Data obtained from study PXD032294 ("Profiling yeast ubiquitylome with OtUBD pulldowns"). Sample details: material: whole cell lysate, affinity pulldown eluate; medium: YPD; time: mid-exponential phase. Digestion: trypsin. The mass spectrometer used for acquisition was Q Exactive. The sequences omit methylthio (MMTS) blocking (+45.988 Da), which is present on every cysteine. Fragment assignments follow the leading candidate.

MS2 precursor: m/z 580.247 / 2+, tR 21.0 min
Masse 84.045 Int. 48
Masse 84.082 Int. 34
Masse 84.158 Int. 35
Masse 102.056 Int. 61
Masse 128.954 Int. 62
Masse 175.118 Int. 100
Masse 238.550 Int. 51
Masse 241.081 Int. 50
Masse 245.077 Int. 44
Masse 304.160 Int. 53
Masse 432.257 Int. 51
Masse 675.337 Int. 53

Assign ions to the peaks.
175.118: y1; 304.160: y2; 432.257: y3; 675.337: y5; 241.081: b2; 84.045: a1; 245.077: int(ED); 84.082: imm K-NH3; 102.056: imm E

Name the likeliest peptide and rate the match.
(-17.03)-QEDEENKER
Confidence: very high

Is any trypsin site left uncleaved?
missed=1; after K7.

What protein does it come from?
Valine amino-acid permease (BAP3, P41815), residues 581 to 589.